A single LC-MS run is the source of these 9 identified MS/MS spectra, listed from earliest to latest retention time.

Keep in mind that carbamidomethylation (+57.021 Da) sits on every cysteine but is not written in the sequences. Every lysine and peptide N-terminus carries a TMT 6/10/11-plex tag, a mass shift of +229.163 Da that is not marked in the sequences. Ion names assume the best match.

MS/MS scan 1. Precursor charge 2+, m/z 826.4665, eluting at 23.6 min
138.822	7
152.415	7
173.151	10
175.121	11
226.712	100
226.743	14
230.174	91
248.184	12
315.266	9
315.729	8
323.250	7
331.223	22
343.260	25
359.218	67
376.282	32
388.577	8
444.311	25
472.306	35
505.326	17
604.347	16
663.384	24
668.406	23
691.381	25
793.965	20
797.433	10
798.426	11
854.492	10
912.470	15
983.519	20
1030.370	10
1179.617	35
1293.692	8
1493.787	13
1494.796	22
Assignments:
  376.28 y1 +K
  505.33 y2 +E
  797.43 y4 +EY
  912.47 y5 +D
  1179.62 y8 +PVA
  359.22 b1 +E
  472.31 b2 +L
  668.41 b4 +PV
  854.49 b6 +AD
  983.52 b7 +E
  331.22 a1
  444.31 a2
  230.17 whole tag
  798.43 y4 M+1
First choice: ELPVADEYEK as its M+1 isotope
Confidence: 99%
Runners-up: none close
Mods: only the fixed ones
Order not fixed by the main ion series: P3-V4

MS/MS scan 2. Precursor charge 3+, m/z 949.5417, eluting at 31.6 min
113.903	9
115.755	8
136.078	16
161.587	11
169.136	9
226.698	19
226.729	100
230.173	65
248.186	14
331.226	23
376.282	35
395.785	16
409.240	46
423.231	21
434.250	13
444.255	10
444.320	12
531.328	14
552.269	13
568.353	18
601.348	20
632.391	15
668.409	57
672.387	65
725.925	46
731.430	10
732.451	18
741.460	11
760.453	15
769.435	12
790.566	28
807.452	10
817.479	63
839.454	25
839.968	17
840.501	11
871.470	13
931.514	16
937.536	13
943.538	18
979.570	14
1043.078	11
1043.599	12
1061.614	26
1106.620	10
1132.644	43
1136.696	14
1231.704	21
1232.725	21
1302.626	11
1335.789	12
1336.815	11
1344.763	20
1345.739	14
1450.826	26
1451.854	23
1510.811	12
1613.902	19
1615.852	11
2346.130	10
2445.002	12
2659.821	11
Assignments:
  376.28 y1 +K
  790.57 y3 +GK
  395.79 y3++
  568.35 y6++ +SEE
  1335.79 y8 +SL
  668.41 y8++
  1450.83 y9 +N(deam)
  725.93 y9++
  1613.90 y10 +Y
  807.45 y10++
  1043.08 y15++
  331.23 b1 +T
  444.32 b2 +I
  531.33 b3 +S
  632.39 b4 +T
  760.45 b5 +Q
  817.48 b6 +G
  1061.61 b8 +ML
  1132.64 b9 +A
  1231.70 b10 +V
  931.51 b7-NH3
  1043.60 b8-H2O
  732.45 a5
  136.08 immonium Y
  230.17 whole tag
  1232.73 b10 M+1
First choice: TISTQGMLAVYN(deam)SLSEEGKK as its M+2 isotope
Confidence: 90%
Runners-up: none close
Mods: deamidation on N12
From protein: Ketol-acid reductoisomerase, chloroplastic (At3g58610, Q05758)
Residues: 357-376
Taxon: Arabidopsis thaliana
Order not fixed by the main ion series: M7-L8, S13-L14, S15-E17, G18-K19

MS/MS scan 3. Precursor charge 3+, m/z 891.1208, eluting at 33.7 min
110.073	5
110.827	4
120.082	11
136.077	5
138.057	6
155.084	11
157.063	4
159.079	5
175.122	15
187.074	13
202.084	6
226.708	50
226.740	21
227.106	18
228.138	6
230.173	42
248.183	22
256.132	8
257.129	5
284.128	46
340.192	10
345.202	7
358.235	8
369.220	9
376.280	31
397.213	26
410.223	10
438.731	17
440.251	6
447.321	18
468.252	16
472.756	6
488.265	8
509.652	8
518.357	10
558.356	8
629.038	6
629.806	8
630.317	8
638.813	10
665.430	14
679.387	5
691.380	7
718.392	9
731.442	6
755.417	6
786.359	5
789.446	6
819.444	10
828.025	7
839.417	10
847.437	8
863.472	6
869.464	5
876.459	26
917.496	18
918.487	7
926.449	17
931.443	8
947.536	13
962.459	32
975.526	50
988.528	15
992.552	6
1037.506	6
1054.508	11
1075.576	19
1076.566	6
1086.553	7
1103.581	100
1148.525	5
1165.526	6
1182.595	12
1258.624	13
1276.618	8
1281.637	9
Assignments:
  175.12 y1 +R
  839.42 y7
  926.45 y8 +S
  1054.51 y9 +Q
  1281.64 y11 +VQ
  358.24 b1 +Q
  558.36 b3 +SL
  718.39 b4 +C
  847.44 b5 +E
  962.46 b6 +D
  1276.62 b9 +LNS
  1165.53 y10-NH3
  1258.62 b9-H2O
  819.44 a5
  136.08 immonium Y
  230.17 whole tag
First choice: QSLCEDLNSLVQQSSNTQYAR as its M+1 isotope
Confidence: 99%
Runners-up: none close
Mods: only the fixed ones
Order not fixed by the main ion series: S2-L3, L7-S9, V11-Q12, S15-A20

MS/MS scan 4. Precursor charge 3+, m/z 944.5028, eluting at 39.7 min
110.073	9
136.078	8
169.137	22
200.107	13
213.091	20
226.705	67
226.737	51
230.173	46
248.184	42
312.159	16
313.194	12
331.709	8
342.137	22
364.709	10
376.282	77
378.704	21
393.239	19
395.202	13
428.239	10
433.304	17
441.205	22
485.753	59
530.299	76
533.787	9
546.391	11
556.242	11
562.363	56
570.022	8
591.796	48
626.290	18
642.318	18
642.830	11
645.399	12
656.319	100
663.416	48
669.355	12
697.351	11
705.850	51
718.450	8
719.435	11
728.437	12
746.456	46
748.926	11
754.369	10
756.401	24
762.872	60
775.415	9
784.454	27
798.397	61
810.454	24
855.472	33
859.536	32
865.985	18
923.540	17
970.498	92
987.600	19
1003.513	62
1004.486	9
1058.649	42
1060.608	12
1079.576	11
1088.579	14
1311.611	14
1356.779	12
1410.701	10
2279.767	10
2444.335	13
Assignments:
  376.28 y1 +K
  562.36 y2 +W
  663.42 y3 +T
  810.45 y4 +M(ox)
  923.54 y5 +L
  393.24 b1 +Y
  530.30 b2 +H
  756.40 b4 +PE
  378.70 b4++
  855.47 b5 +V
  428.24 b5++
  970.50 b6 +D
  485.75 b6++
  591.80 b8++ +PD
  656.32 b9++ +E
  1410.70 b10 +V
  705.85 b10++
  762.87 b11++ +N
  798.40 b12++ +A
  645.40 y3-H2O
  746.46 y4-CH4SO
  859.54 y5-CH4SO
  987.60 y6-CH4SO
  1058.65 y7-CH4SO
  754.37 b11-NH3++
  200.11 int. AQ
  213.09 int. DP
  312.16 int. VDP
  313.19 int. LAQ
  342.14 int. PDE
  441.21 int. PEVD
  626.29 int. PDEVNA
  110.07 immonium H
  136.08 immonium Y
  230.17 whole tag
First choice: YHPEVDPDEVNALAQLM(ox)TWK as its M+1 isotope
Confidence: 95%
Runners-up: none close
Mods: oxidation on M17
Order not fixed by the main ion series: P3-E4, P7-D8, L13-Q15

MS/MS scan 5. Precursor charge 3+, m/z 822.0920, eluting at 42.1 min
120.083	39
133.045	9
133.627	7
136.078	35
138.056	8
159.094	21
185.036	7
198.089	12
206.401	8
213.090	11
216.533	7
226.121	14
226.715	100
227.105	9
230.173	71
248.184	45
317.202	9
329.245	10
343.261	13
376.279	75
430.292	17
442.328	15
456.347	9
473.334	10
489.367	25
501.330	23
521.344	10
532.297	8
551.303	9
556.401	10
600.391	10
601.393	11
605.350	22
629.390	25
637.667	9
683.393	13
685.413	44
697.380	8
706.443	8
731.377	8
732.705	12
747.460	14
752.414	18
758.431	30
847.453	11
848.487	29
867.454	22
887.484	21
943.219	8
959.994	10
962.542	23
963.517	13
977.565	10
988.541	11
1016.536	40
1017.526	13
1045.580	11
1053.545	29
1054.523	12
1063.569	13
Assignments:
  376.28 y1 +K
  605.35 y3 +ND
  752.41 y4 +F
  867.45 y5 +D
  1053.55 y6 +W
  343.26 b1 +L
  456.35 b2 +I
  685.41 b4 +ND
  848.49 b5 +Y
  962.54 b6 +N
  1063.57 b7 +T
  1045.58 b7-H2O
  120.08 immonium F
  136.08 immonium Y
  159.09 immonium W
  230.17 whole tag
First choice: LINDYNTM(ox)SIWDFNDK as its M+1 isotope
Confidence: 99%
Runners-up: none close
Mods: oxidation on M8
Order not fixed by the main ion series: N3-D4, M8-I10, N14-D15

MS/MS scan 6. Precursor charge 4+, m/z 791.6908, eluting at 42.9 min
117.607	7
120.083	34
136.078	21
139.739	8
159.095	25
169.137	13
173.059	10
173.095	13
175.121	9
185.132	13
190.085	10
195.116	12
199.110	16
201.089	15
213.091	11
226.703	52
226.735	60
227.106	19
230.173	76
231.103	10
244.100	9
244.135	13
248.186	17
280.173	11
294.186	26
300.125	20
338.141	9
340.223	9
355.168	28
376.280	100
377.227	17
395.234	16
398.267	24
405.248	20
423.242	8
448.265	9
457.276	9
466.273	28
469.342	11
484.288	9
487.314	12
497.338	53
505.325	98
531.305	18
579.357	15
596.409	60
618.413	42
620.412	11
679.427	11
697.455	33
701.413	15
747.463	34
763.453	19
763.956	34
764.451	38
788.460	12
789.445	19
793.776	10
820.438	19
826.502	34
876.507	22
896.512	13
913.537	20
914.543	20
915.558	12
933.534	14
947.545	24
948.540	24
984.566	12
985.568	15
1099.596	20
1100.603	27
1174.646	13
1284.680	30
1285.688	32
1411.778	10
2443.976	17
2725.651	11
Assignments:
  376.28 y1 +K
  505.33 y2 +E
  618.41 y3 +L
  747.46 y4 +E
  876.51 y5 +E
  947.55 y6 +A
  763.45 y12++
  398.27 b2 +PA
  497.34 b3 +V
  596.41 b4 +V
  697.46 b5 +T
  826.50 b6 +E
  913.54 b7 +S
  984.57 b8 +A
  1099.60 b9 +D
  1284.68 b11 +GQ
  487.31 y2-H2O
  469.34 a3
  244.10 int. ADG
  294.19 int. PPV
  355.17 int. QPE
  395.23 int. PPVT
  466.27 int. PPVTA
  579.36 int. PPVTAI
  230.17 whole tag
  763.96 y12++ M+1
  764.45 y12++ M+2
  914.54 b7 M+1
  915.56 b7 M+2
  948.54 y6 M+1
  1100.60 b9 M+1
  1285.69 b11 M+1
First choice: PAVVTESADGQPEQPPVTAIAEELEK
Confidence: 99%
Runners-up: none close
Mods: only the fixed ones
Specificity: one end was not made by the enzyme
Order not fixed by the main ion series: P1-A2, G10-Q11, P12-Q14, P15-I20

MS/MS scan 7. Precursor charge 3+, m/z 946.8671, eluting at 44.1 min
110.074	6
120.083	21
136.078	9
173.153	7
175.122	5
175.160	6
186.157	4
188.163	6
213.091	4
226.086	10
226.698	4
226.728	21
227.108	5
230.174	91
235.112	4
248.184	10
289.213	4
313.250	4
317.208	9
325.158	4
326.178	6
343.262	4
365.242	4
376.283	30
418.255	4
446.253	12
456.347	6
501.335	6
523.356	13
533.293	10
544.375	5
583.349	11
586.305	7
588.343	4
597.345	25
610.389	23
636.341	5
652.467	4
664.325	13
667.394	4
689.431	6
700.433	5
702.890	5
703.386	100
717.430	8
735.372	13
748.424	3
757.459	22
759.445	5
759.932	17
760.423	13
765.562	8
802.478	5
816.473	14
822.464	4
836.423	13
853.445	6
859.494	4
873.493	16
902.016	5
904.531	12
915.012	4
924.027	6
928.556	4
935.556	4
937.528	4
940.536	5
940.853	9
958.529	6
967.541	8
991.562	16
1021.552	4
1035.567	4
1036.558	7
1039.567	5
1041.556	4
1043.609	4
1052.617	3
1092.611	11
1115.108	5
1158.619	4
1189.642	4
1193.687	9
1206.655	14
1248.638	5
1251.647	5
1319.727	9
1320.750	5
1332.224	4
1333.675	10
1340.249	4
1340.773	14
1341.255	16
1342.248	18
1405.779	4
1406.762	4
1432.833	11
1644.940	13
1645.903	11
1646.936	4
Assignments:
  376.28 y1 +K
  523.36 y2 +F
  610.39 y3 +S
  757.46 y4 +F
  904.53 y5 +F
  991.56 y6 +S
  1092.61 y7 +T
  1206.66 y8 +N
  1319.73 y9 +L
  1432.83 y10 +L
  1644.94 y12 +PD
  317.21 b1 +S
  446.25 b2 +E
  533.29 b3 +S
  664.33 b4 +M
  735.37 b5 +A
  836.42 b6 +T
  1193.69 b7 +K
  597.35 b7++
  1405.78 b9 +PD
  703.39 b9++
  759.93 b10++ +L
  816.47 b11++ +L
  873.49 b12++ +N
  924.03 b13++ +T
  967.54 b14++ +S
  1189.64 y8-NH3
  1043.61 y14-NH3++
  588.34 b7-H2O++
  915.01 b13-H2O++
  958.53 b14-H2O++
  289.21 a1
  418.26 a2
  636.34 a4
  940.54 prec-H2O+++
  940.85 prec-NH3+++
  213.09 int. PD
  235.11 int. SF
  326.18 int. PDL
  120.08 immonium F
  230.17 whole tag
  760.42 b10++ M+1
  1320.75 y9 M+1
  1406.76 b9 M+1
First choice: SESMATKPDLLNTSFFSFK as its M+1 isotope
Confidence: 99%
Runners-up: none close
Mods: only the fixed ones
Order not fixed by the main ion series: P8-D9

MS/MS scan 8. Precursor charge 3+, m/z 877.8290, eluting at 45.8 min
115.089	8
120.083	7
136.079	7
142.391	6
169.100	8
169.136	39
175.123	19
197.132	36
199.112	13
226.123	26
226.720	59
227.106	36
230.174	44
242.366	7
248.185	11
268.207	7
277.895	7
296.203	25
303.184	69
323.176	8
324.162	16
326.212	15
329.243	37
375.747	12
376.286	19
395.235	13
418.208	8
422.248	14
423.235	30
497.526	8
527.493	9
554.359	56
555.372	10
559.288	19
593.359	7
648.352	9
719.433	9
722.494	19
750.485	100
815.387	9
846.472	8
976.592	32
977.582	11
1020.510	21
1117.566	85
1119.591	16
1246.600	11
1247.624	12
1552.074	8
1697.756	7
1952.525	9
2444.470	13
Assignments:
  175.12 y1 +R
  303.18 y2 +Q
  418.21 y3 +D
  1020.51 y8
  1117.57 y9 +P
  559.29 y9++
  1246.60 y10 +E
  329.24 b1 +V
  554.36 b3 +PQ
  750.49 b5 +PV
  976.59 b7 +PE
  324.16 y5-NH3++
  722.49 a5
  169.14 int. PV-CO
  197.13 int. PV
  199.11 int. PE-CO
  226.12 int. PQ
  227.11 int. PE
  296.20 int. PVV
  323.18 int. PQP
  422.25 int. PQPV
  423.24 int. PVPE
  648.35 int. PQPVPE
  120.08 immonium F
  230.17 whole tag
  555.37 b3 M+1
  977.58 b7 M+1
  1247.62 y10 M+1
First choice: VPQPVPEPVVLEPPQMFVDQR as its M+1 isotope
Confidence: 99%
Runners-up: none close
Mods: only the fixed ones
Order not fixed by the main ion series: P2-Q3, P4-V5, P6-E7, P8-L11, P14-V18

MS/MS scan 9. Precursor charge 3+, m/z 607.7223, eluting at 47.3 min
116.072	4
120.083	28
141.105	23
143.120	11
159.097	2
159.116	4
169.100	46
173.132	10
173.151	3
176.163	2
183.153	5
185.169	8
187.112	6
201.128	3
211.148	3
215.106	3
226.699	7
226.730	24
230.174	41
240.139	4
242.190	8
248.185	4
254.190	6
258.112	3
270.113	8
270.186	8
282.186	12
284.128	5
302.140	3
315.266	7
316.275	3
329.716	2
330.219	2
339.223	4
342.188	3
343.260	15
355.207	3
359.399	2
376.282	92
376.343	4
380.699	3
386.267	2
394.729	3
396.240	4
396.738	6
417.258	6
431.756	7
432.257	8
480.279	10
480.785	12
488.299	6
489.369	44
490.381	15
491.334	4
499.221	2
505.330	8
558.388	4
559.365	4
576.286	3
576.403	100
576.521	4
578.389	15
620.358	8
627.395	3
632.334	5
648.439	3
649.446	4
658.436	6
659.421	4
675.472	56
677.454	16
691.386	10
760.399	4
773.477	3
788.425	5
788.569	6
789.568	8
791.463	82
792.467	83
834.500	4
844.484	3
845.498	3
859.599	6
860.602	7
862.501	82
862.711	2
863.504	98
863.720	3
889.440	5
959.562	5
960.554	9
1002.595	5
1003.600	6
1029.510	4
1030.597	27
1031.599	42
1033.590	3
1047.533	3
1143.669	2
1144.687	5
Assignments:
  376.28 y1 +K
  489.37 y2 +L
  576.40 y3 +S
  675.47 y4 +V
  859.60 y6 +AI
  343.26 b1 +I
  791.46 b5
  862.50 b6 +A
  959.56 b7 +P
  1030.60 b8 +A
  1143.67 b9 +I
  558.39 y3-H2O
  386.27 y5-NH3++
  844.48 b6-H2O
  315.27 a1
  834.50 a6
  1002.60 a8
  141.11 int. AP-CO
  159.12 int. SV-CO
  169.10 int. AP
  173.13 int. SL-CO
  187.11 int. SV
  201.13 int. SL
  215.11 int. VD
  240.14 int. APA
  282.19 int. PAI
  284.13 int. DAP
  302.14 int. SVD
  120.08 immonium F
  230.17 whole tag
  316.28 a1 M+1
  490.38 y2 M+1
  792.47 b5 M+1
  845.50 b6-H2O M+1
  860.60 y6 M+1
  863.50 b6 M+1
  960.55 b7 M+1
  1003.60 a8 M+1
  1031.60 b8 M+1
  1144.69 b9 M+1
First choice: IFSVDAPAIVSLK as its M+3 isotope
Confidence: 99%
Runners-up: none close
Mods: only the fixed ones
Order not fixed by the main ion series: F2-D5

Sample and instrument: Biological source: Arabidopsis thaliana. The study compares the proteome response to endoplasmic reticulum stress, induced by tunicamycin, in seedlings of two Arabidopsis ecotypes (Col and Ler) differing in stress sensitivity, with a bzip28 bzip60 double mutant in the Col background as a further control. Untreated and treated seedlings were analysed in three biological replicates using TMT isobaric labelling, so each run holds a mix of conditions. Conditions of this sample: material: whole seedlings. Protease used: trypsin. Instrument used: Q Exactive. Fragmentation used: HCD.